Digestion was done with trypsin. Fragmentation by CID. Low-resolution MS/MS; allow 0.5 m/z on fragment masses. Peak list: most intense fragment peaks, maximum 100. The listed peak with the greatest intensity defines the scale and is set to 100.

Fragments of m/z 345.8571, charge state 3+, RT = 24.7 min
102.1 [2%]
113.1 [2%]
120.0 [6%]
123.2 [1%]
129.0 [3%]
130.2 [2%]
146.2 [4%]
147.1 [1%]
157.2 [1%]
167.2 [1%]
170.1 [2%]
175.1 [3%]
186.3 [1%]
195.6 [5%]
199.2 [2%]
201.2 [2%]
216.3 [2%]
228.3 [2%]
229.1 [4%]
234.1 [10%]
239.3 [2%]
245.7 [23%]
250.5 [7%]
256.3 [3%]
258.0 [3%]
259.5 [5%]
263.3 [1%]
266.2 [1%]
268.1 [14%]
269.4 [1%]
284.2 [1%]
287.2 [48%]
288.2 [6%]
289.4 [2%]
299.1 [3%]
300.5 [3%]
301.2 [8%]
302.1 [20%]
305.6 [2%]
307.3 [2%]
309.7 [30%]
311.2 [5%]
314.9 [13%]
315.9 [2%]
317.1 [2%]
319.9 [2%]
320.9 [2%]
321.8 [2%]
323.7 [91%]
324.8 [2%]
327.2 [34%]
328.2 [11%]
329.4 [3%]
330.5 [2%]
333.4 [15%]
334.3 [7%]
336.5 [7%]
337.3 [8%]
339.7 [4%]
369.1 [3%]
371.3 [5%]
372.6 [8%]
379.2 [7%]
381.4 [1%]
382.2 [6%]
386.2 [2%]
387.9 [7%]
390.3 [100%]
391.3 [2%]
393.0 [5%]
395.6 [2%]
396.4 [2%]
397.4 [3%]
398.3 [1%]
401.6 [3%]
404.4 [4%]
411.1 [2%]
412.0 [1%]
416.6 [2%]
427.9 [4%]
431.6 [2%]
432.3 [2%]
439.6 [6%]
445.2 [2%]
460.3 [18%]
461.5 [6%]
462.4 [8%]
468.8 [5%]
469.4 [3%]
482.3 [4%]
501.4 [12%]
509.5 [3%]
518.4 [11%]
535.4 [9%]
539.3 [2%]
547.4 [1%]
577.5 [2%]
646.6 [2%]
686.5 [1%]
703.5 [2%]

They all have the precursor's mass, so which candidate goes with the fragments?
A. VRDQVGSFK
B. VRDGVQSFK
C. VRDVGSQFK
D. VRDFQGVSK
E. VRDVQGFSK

D, VRDFQGVSK. b and y ions matched to peaks: 13 for A, 13 for B, 11 for C, 18 for D and 13 for E.

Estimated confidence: high, 99%
Assigned peaks: 120.0 = imm(F), 195.6 = y4++, 234.1 = y2+, 256.3 = b2+, 314.9 = b5-H2O++, 323.7 = b5++, 333.4 = y6++ or y3+, 371.3 = b3+, 390.3 = y4+, 391.3 = y4+ 13C, 501.4 = y5-NH3+ or b4-NH3+, 518.4 = y5+ or b4+